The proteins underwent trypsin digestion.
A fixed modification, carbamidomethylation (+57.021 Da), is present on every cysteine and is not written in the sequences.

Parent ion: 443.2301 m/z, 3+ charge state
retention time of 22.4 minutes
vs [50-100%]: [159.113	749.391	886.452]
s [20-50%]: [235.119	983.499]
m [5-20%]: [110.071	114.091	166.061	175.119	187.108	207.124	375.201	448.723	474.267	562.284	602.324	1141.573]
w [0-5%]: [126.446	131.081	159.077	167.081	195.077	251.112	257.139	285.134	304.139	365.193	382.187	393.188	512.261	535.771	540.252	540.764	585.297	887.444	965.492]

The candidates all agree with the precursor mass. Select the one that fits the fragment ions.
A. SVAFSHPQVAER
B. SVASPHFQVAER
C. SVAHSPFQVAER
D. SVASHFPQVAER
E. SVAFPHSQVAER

Best fit: B
b and y ions matched in the spectrum: 7 for A, 10 for B, 8 for C, 8 for D and 7 for E.

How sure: very high, 99%
Fragment annotation:
159.113 → a2
749.391 → y6
886.452 → y7
983.499 → y8
235.119 → internal PH
602.324 → y5
187.108 → b2
1141.573 → y10
562.284 → y10-H2O(2+)
175.119 → y1
110.071 → imm. H
207.124 → internal PH-CO
474.267 → y4
375.201 → y3
965.492 → y8-H2O
393.188 → internal ASPH
535.771 → y9(2+)
285.134 → internal HF
131.081 → internal AS-CO
159.077 → internal AS
257.139 → internal HF-CO
512.261 → internal HFQV
382.187 → internal PHF
585.297 → y5-NH3